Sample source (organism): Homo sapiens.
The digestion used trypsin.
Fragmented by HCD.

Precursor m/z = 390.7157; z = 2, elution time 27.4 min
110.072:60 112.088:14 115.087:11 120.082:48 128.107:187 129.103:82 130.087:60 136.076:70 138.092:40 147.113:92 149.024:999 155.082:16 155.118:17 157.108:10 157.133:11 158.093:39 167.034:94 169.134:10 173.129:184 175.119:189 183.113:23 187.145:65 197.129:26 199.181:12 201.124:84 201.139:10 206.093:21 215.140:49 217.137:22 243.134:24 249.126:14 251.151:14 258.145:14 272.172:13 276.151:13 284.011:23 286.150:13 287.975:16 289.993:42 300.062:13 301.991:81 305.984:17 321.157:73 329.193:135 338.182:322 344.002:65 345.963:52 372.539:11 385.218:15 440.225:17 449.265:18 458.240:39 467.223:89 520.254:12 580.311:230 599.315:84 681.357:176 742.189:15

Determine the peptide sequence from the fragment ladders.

The neutral mass is 779.417 Da for the 2+ precursor at m/z 390.7157.

Take water plus a proton (19.018) as the start and read the y series from the C-terminus:
y1 175.119: +156.101 = R
y2 338.182: +163.063 = Y
y3 467.223: +129.041 = E
y4 580.311: +113.088 = L/I
y5 681.357: +101.046 = T
From the end of the y ladder to the whole peptide (MH+): 99.07 = V

Peptide: VTLEYR | calculated mass: 779.418 Da. The mass differences alone cannot distinguish L from I.

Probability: 99%
Annotation: 338.18 = y2 | 580.31 = y4 | 175.12 = y1 | 173.13 = a2 | 681.36 = y5 | 467.22 = y3 | 201.12 = b2 | 321.16 = y2-NH3 | 136.08 = imm(Y) | 158.09 = y1-NH3 | 183.11 = b2-H2O | 112.09 = imm(R-NH3) | 157.11 = y1-H2O